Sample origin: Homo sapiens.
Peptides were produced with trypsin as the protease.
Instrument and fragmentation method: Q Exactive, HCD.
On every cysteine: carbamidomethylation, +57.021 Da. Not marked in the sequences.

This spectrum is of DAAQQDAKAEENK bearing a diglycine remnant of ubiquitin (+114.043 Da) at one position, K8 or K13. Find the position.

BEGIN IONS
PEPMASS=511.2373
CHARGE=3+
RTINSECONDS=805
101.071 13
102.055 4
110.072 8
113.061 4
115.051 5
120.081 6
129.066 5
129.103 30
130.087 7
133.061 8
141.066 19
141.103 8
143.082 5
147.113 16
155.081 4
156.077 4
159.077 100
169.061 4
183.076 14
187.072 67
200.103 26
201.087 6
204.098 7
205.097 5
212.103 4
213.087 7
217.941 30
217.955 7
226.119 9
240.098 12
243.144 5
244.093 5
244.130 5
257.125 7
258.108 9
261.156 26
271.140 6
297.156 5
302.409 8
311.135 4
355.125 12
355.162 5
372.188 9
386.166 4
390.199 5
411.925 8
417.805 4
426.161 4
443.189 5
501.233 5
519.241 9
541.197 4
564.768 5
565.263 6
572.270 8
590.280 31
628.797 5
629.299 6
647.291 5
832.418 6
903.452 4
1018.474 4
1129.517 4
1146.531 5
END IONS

The modification is on K8: DAAQQDAK[+114.0429]AEENK. Supporting ion data: y1 at 147.113, y4 at 519.241 and y5 at 590.280. Fit: K8, not K13.

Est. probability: 99%
Ion assignments: 147.113 -> y1; 261.156 -> y2; 390.199 -> y3; 519.241 -> y4; 590.280 -> y5; 832.418 -> y6; 903.452 -> y7; 1018.474 -> y8; 1146.531 -> y9; 187.072 -> b2; 258.108 -> b3; 386.166 -> b4; 129.103 -> y1-H2O; 130.087 -> y1-NH3; 243.144 -> y2-H2O; 244.130 -> y2-NH3; 372.188 -> y3-H2O; 501.233 -> y4-H2O; 572.270 -> y5-H2O; 1129.517 -> y9-NH3; 564.768 -> y9-H2O++; 565.263 -> y9-NH3++; 628.797 -> y10-H2O++; 169.061 -> b2-H2O; 240.098 -> b3-H2O; 159.077 -> a2; 143.082 -> int. AA; 183.076 -> int. AE-H2O; 200.103 -> int. AQ; 201.087 -> int. AE; 244.093 -> int. QD; 257.125 -> int. QQ; 271.140 -> int. AAQ; 443.189 -> int. AQQD; 101.071 -> imm. Q; 102.055 -> imm. E; 629.299 -> y10-H2O++ iso1